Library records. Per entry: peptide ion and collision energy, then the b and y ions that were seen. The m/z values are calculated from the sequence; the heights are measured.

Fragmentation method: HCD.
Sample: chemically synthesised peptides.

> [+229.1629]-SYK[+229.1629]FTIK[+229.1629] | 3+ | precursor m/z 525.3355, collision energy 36
317.202, 43% <b1>
376.276, 100% <y1>
419.265, 43% <b3(2+)>
480.266, 21% <b2>
489.360, 50% <y2>
492.800, 36% <b4(2+)>
543.323, 79% <b5(2+)>
547.871, 36% <y5(2+)>
590.407, 57% <y3>
599.865, 50% <b6(2+)>
629.402, 57% <y6(2+)>
737.476, 57% <y4>
1085.640, 7% <b5>

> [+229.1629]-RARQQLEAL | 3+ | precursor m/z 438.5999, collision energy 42
132.102, 86% <y1>
193.639, 5% <b1(2+)>
203.139, 20% <y2>
307.208, 16% <b3(2+)>
371.238, 100% <b4(2+)>
386.271, 7% <b1>
435.267, 69% <b5(2+)>
457.308, 8% <b2>
464.764, 4% <y8(2+)>
491.809, 28% <b6(2+)>
556.330, 62% <b7(2+)>

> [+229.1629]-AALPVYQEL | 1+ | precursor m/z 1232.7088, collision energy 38
132.102, 2% <y1>
301.207, 34% <b1>
372.244, 100% <b2>
485.328, 69% <b3>
582.381, 9% <b4>
681.450, 13% <b5>
748.388, 1% <y6>
844.513, 4% <b6>
972.572, 1% <b7>

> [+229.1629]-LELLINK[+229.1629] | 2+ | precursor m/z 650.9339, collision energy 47
343.254, 38% <b1>
376.276, 22% <y1>
472.297, 100% <b2>
490.319, 30% <y2>
585.381, 54% <b3>
603.403, 15% <y3>
698.465, 27% <b4>
716.487, 7% <y4>
811.549, 5% <b5>
829.571, 3% <y5>
925.592, 1% <b6>
958.613, 2% <y6>

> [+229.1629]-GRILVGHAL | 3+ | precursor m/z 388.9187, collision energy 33
132.102, 12% <y1>
203.139, 9% <y2>
222.150, 6% <b2(2+)>
335.234, 4% <b4(2+)>
384.768, 5% <b5(2+)>
413.279, 100% <b6(2+)>
481.809, 42% <b7(2+)>
496.288, 1% <y5>
517.327, 4% <b8(2+)>
669.461, 1% <b4>
825.551, 9% <b6>

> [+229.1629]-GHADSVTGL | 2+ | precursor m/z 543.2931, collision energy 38
132.102, 10% <y1>
189.123, 17% <y2>
287.192, 2% <b1>
290.171, 12% <y3>
305.661, 58% <b4(2+)>
349.177, 100% <b5(2+)>
398.711, 7% <b6(2+)>
424.251, 17% <b2>
449.235, 3% <b7(2+)>
477.746, 8% <b8(2+)>
495.288, 9% <b3>
610.315, 30% <b4>
697.347, 33% <b5>
796.415, 11% <b6>
897.463, 1% <b7>
954.484, 1% <b8>

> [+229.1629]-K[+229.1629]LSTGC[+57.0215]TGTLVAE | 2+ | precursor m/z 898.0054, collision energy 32
148.060, 3% <y1>
219.098, 7% <y2>
318.166, 1% <y3>
553.326, 6% <b6(2+)>
587.428, 4% <b1>
603.849, 9% <b7(2+)>
632.360, 24% <b8(2+)>
682.884, 100% <b9(2+)>
700.512, 2% <b2>
739.426, 53% <b10(2+)>
787.544, 1% <b3>
788.960, 21% <b11(2+)>
824.479, 5% <b12(2+)>
1105.644, 1% <b6>
1263.713, 1% <b8>
1364.761, 2% <b9>